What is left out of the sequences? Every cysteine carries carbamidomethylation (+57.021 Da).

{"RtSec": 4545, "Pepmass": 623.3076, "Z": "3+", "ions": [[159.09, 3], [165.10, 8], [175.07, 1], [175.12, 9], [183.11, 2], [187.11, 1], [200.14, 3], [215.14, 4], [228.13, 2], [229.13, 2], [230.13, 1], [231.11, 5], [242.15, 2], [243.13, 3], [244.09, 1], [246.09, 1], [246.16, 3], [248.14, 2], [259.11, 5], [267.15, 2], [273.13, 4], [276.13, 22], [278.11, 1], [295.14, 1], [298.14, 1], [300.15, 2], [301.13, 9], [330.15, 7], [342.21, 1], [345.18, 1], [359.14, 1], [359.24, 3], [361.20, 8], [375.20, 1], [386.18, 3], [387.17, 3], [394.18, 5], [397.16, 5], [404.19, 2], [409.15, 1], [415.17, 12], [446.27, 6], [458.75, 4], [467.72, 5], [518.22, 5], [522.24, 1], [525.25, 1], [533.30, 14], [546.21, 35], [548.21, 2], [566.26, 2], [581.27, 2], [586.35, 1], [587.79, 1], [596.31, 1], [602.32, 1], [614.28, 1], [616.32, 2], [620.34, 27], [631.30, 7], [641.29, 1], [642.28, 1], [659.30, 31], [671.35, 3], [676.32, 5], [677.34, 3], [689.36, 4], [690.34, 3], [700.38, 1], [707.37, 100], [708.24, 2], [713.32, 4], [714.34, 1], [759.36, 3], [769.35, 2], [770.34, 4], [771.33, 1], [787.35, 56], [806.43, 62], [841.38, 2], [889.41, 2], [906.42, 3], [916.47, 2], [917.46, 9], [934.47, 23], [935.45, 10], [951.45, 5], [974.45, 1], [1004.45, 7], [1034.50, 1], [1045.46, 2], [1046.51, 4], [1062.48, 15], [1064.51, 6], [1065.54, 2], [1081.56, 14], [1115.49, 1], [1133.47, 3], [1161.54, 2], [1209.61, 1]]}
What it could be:
- HYNMLQFQVSSSSLAR, 99%
Mods: none; Molecular formula: C81H126N24O25S; Calculated mass: 1866.9047 Da; Error: -2.0 ppm; Source protein: Retinal-specific phospholipid-transporting ATPase ABCA4 (ABCA4, P78363); Species: Homo sapiens; Measured neutral mass: 1866.901 Da; Order not fixed by the main ion series: H1-Y2
Interpreted peaks: 707.37: y7; 806.43: y8; 787.35: b6; 546.21: b4; 659.30: b5; 620.34: y6; 276.13: int QF; 1062.48: b8; 533.30: y5; 1081.56: y10; 415.17: b3; 175.12: y1; 301.13: b2; 631.30: a5; 330.15: b5++; 446.27: y4; 467.72: b7++; 394.18: b6++; 518.22: a4; 397.16: b3-H2O; 689.36: y7-H2O; 458.75: y9-H2O++; 273.13: a2; 759.36: a6; 246.16: y2; 690.34: y7-NH3; 200.14: int QV-CO; 359.24: y3; 248.14: int QF-CO; 916.47: y9-H2O; 1045.46: b8-NH3; 242.15: int LQ; 404.19: int QFQ; 229.13: y2-NH3; 1161.54: b9; 581.27: b9++; 769.35: b6-H2O; 228.13: int QV; 278.11: int YN; 642.28: b5-NH3; 522.24: int YNML; 596.31: y11-H2O++; 1209.61: y11; 342.21: y3-NH3; 345.18: y7-H2O++; 409.15: int YNM; 187.11: int VS; 246.09: int NM; 641.29: b5-H2O; 602.32: y6-H2O; 175.07: int SS

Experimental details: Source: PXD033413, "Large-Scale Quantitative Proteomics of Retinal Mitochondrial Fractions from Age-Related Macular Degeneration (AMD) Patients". Organism of origin: Homo sapiens. Sample conditions: material: retinal pigment epithelium, organelle-enriched fraction; clinical group: early AMD (Minnesota Grading System stage 2). Protein digestion was performed with trypsin. Spectrometer: Orbitrap Fusion Lumos.